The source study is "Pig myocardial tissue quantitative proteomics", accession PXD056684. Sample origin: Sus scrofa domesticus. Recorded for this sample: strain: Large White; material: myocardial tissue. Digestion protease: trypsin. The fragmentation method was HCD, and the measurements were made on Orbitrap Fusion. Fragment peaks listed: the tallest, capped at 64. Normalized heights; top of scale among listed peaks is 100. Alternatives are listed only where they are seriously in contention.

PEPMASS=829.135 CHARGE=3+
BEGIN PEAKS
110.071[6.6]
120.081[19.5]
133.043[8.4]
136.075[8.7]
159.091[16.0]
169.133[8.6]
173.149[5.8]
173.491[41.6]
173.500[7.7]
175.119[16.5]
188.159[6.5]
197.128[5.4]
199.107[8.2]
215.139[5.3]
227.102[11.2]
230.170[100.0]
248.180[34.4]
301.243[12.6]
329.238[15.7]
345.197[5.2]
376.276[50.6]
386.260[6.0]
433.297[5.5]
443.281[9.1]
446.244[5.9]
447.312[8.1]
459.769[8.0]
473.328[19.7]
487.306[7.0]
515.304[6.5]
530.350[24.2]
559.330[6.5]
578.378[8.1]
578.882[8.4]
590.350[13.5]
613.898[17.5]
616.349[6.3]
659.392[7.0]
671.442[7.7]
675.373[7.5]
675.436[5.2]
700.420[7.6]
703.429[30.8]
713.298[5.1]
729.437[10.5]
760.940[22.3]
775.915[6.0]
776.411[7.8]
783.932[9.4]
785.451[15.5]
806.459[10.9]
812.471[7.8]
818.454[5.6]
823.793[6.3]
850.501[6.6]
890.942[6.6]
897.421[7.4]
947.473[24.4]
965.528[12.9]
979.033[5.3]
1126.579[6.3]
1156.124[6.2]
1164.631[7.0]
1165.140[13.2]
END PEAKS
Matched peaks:
mz,ion
376.28,y1 +K(tmt)
473.33,y2 +P
530.35,y3 +G
659.39,y4 +E
806.46,y5 +F
760.94,y9^2+
818.45,y10^2+ +N(deam)
329.24,b1 +(tmt)-V
443.28,b2 +N
590.35,b3 +F
703.43,b4 +I
850.50,b5 +F
965.53,b6 +N(deam)
783.93,b9^2+ +DK(tmt)E
301.24,a1
675.44,a4
120.08,imm F
230.17,intact tag
Rank 1: (tmt)-VNFIFN(deam)DK(tmt)EIFEGPK(tmt), very high
Monoisotopic mass: 2484.3873 Da
Share of listed intensity explained: 46%
Cleavages seen: 12 of 14
Precursor neutral mass: 2484.383 Da
Order not fixed by the main ion series: D7-E9